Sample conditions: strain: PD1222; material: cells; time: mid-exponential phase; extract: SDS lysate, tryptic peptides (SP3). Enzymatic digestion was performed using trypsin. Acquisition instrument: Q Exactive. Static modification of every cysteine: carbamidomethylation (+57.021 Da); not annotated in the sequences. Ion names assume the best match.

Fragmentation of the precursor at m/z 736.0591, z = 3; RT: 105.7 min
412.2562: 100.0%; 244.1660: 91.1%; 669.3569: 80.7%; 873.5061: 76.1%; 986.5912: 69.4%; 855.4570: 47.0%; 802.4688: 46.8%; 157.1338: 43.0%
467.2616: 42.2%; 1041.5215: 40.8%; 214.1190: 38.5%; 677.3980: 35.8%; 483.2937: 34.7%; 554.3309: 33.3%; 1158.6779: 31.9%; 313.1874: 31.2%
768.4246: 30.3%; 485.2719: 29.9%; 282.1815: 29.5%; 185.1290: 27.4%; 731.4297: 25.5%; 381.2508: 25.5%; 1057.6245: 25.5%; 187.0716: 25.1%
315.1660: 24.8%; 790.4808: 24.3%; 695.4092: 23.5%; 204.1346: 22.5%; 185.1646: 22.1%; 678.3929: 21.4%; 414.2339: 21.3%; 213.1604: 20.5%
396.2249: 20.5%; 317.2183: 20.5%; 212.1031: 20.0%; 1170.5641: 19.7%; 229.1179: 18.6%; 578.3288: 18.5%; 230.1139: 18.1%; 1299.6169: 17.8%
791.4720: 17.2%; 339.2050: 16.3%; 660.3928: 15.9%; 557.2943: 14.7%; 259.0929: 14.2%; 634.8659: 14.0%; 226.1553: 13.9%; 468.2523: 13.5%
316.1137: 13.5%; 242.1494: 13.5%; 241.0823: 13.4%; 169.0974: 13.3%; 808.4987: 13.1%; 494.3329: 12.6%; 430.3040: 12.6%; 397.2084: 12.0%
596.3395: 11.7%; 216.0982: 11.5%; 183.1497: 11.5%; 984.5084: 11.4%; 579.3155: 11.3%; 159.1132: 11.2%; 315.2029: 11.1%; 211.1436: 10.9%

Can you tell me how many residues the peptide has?
22 amino acid residues.

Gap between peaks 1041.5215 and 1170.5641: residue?
The separation is 129.0426, consistent with glutamate (E) at residue mass 129.0426.

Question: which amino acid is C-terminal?
That is lysine (K).

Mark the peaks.
y2 +PK = 244.17, y3 +A = 315.20, y4 +P = 412.26, y5 +A = 483.29, y5^2+ = 242.15, y6 +A = 554.33, y7 +D = 669.36, y8 +V = 768.42, y9 +S = 855.46, y10 +E = 984.51, y11 +G = 1041.52, y12 +E = 1170.56, y13 +E = 1299.62, b2 +VN = 214.12, b3 +T = 315.17, b6 +PIA = 596.34, b7 +V = 695.41, b8 +L = 808.50, y2-18 = 226.16, b6-18 = 578.33, b6-17 = 579.32, b7-18 = 677.40, b8-18 = 790.48, b8-17 = 791.47, internal-AP = 169.10, internal-PI-28 = 183.15, internal-VL-28 = 185.16, internal-EG = 187.07, internal-PI = 211.14, internal-VL = 213.16, internal-NT = 216.10, internal-VE = 229.12, internal-EE-18 = 241.08, internal-EE = 259.09, internal-PIA = 282.18, internal-EEG = 316.11, internal-PIAV = 381.25, internal-PIAVL = 494.33

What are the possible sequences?
1) VNTPIAVLVEEGESVDAAPAPK - 0.99
Apparently also in the isolation window: AIQTAIAAATEILGK [z=2] - b2 = 185.13, y2 = 204.13, b3 = 313.19, y3 = 317.22, b4 = 414.23, y4 = 430.30, b5 = 485.27, y6 = 660.39, y7 = 731.43, y8 = 802.47, y9 = 873.51, y10 = 986.59, y11 = 1057.62, y12 = 1158.68